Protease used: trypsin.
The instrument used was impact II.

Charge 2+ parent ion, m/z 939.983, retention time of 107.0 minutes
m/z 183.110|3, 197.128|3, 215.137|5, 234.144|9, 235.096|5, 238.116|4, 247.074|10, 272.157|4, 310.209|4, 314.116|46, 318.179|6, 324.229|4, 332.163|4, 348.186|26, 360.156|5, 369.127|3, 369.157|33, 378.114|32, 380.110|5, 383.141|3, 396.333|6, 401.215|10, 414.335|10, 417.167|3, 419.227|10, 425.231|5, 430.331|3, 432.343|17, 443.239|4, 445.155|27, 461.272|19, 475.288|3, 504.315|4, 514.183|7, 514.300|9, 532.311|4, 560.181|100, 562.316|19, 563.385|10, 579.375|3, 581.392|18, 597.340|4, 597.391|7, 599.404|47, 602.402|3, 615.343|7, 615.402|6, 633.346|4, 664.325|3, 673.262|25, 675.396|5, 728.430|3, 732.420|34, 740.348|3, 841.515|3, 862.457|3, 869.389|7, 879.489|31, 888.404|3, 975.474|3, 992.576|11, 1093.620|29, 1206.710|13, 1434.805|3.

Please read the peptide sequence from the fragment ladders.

Charge 2+ and m/z 939.983 put the neutral mass of the precursor at 1877.951 Da.

Stepping through the y ions from the C-terminus, beginning from water plus a proton (19.018):
y2 234.144: +215.126 = a gap, perhaps K + S
y3 348.186: +114.042 = N
y4 461.272: +113.086 = L/I
y5 562.316: +101.044 = T
y6 675.396: +113.080 = L/I
y7 732.420: +57.024 = G
y8 879.489: +147.069 = F
y9 992.576: +113.087 = L/I
y10 1093.620: +101.044 = T
y11 1206.710: +113.090 = L/I
y13 1434.805: +228.095 = a gap, perhaps D + L/I, or E + V, or M + P, or N + N
Taking the last y ion from MH+ leaves 444.15 = a gap, not read here

From a start of one proton (1.007), the b ions read from the N-terminal end:
b 314.116: +313.109 = a gap, not read here
b 445.155: +131.039 = M
b 560.181: +115.026 = D
b 673.262: +113.081 = L/I

Partial sequence: <gap 313.109>MDLLTLFGLTLN<gap 215.126>. Leu and Ile weigh the same, so both are written L.

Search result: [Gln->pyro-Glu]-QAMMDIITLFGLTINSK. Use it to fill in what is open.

[Gln->pyro-Glu]-QAM accounts for the 313.109 gap (calc. 313.110).
SK accounts for the 215.126 gap (calc. 215.127).
Total: 1877.963 Da calculated, 1877.951 Da from the precursor.

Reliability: 99%
Fragment ions:
197.13  int IT-H2O
215.14  int IT
234.14  y2
247.07  int MD
272.16  int GLT
314.12  b3
318.18  int LFG
348.19  y3
360.16  int MDI
378.11  int MMD
419.23  int TLFG
445.16  b4
461.27  y4
475.29  int ITLF
560.18  b5
562.32  y5
673.26  b6
675.40  y6
732.42  y7
862.46  y8-NH3
869.39  b8-H2O
879.49  y8
992.58  y9
1093.62  y10
1206.71  y11
1434.81  y13